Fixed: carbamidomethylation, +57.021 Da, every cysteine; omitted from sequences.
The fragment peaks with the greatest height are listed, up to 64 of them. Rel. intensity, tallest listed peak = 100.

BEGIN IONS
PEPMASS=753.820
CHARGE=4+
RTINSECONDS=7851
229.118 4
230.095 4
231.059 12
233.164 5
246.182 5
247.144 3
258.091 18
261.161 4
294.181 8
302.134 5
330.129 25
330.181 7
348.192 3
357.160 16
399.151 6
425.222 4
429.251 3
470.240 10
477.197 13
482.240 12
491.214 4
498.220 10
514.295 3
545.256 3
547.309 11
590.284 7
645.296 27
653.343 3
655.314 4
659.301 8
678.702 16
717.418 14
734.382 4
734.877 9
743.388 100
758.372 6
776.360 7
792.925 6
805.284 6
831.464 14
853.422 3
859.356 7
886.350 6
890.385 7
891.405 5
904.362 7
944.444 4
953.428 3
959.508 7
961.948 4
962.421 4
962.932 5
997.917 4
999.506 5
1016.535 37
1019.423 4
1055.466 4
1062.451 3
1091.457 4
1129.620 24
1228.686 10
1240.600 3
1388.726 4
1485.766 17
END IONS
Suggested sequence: EDDKDDSVWFLDHDYLENMYGMFK - fairly high, 90%
Chemical formula: C135H186N30O45S2
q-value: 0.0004
Termini: one end was not made by the enzyme
Peak annotations: 294.181 is y2 +FK | 425.222 is y3 +M | 482.240 is y4 +G | 645.296 is y5 +Y | 776.360 is y6 +M | 890.385 is y7 +N | 1019.423 is y8 +E | 805.284 is b7 | 904.362 is b8 +V | 859.356 is b14++ | 953.428 is y15-NH3++ | 886.350 is b8-H2O

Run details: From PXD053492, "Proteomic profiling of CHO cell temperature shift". Sampled organism(s): Cricetulus griseus. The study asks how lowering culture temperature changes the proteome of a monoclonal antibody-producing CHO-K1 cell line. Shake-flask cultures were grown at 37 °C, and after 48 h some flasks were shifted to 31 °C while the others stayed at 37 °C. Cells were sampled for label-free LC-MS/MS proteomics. Experimental condition: strain: CHO-K1 (monoclonal antibody producing); material: cells; medium: SFM-II; treatment: 37 °C (no shift). Protease: trypsin. Instrument: Orbitrap Eclipse (fragmentation by HCD).